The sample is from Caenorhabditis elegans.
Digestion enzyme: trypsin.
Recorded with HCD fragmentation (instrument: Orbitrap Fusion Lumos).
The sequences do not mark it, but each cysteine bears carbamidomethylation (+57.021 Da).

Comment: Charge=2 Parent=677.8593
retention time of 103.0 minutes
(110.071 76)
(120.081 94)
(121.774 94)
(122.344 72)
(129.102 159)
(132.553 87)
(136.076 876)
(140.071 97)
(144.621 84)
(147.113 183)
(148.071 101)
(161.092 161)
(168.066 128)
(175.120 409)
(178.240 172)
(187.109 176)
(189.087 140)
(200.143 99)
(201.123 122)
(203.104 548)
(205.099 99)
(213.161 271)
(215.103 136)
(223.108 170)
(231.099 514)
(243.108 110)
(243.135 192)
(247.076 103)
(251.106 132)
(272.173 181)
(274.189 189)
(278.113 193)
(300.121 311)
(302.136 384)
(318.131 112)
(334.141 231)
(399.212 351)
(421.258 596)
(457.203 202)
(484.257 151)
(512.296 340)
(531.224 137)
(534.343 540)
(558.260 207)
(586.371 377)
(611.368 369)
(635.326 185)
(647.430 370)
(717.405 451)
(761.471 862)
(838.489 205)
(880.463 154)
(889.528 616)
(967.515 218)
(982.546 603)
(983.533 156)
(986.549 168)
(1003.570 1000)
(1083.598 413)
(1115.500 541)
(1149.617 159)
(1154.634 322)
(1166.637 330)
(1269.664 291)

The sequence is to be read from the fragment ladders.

Converting the precursor at m/z 677.8593 (2+) to neutral mass gives 1353.704 Da.

Take water plus a proton (19.018) as the start and read the y series from the C-terminus:
y1 175.120: +156.102 = R
y2 274.189: +99.069 = V
y3 421.258: +147.069 = F
y4 534.343: +113.085 = L/I
y5 647.430: +113.087 = L/I
y6 761.471: +114.041 = N
y7 889.528: +128.057 = Q
y8 1003.570: +114.042 = N
y9 1166.637: +163.067 = Y
Going from the last y ion to the whole peptide (MH+): 188.07 = a gap that could be G + M, or S + T

Result: [188.07 Da]YNQNLLFVR, incomplete where a mass is shown. Read L as L or I.

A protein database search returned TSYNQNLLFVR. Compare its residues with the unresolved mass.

Gap 188.07 -> TS (188.080)
Calculated mass 1353.704 Da; observed 1353.704 Da.

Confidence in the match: very high
Peak annotations:
175.120,y1
274.189,y2
421.258,y3
534.343,y4
647.430,y5
761.471,y6
889.528,y7
1003.570,y8
1166.637,y9
189.087,b2
986.549,y8-NH3
1149.617,y9-NH3
334.141,b3-H2O
161.092,a2
120.081,imm. F
136.076,imm. Y
Probable second peptide in the scan: TESVDVMDATGSNIVLSHR (3+), giving b2 231.099, b3 318.131, y3 399.212, y4 512.296, y5 611.368, y7 838.489, y9 982.546, y10 1083.598, y11 1154.634, y12 1269.664